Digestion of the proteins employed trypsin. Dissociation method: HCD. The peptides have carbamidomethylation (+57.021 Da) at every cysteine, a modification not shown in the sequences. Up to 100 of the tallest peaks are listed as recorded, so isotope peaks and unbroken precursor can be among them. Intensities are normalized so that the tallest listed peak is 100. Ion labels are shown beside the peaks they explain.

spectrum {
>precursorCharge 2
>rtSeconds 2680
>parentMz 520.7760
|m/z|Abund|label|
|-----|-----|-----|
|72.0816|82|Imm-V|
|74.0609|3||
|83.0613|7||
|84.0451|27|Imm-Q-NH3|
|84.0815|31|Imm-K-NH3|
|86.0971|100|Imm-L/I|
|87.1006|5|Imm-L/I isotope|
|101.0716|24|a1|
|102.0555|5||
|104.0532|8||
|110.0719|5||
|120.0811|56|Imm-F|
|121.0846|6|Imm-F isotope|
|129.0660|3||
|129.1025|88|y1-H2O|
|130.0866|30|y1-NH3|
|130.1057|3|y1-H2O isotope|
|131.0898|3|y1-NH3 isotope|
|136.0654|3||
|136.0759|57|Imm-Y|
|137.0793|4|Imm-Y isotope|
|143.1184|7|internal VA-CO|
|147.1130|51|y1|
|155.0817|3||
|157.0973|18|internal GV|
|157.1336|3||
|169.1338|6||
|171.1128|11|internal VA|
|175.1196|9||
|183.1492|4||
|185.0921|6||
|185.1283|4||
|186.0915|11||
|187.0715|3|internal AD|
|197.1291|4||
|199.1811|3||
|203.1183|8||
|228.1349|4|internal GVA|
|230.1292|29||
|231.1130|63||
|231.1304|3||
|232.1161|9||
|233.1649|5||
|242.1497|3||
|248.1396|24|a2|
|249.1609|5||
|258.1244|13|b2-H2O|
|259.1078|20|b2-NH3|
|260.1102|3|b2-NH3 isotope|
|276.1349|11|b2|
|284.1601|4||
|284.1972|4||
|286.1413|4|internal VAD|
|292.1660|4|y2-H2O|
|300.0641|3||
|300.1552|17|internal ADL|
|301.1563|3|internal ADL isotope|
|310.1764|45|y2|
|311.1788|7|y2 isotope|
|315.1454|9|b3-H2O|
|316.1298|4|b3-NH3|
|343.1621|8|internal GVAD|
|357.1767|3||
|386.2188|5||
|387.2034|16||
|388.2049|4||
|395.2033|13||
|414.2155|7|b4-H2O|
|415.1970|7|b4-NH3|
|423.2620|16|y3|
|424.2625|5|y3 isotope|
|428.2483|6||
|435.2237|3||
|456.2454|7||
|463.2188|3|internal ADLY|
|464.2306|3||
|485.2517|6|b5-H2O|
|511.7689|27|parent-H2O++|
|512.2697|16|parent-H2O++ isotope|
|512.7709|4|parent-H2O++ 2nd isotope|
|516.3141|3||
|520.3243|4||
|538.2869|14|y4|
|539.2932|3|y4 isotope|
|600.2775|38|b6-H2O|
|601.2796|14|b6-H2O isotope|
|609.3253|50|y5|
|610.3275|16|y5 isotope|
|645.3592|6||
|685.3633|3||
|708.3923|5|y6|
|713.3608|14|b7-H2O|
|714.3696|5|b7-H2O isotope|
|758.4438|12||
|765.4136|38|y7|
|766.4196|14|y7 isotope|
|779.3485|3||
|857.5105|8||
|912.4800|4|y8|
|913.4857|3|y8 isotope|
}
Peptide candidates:
- QFGVADLYK [99%]
Modifications: none
Molecular formula: C49H73N11O14
Matched intensity: 77%
Backbone bonds with an ion: 8 of 8
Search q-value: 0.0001
Precursor neutral mass: 1039.537 Da
Order not fixed by the main ion series: none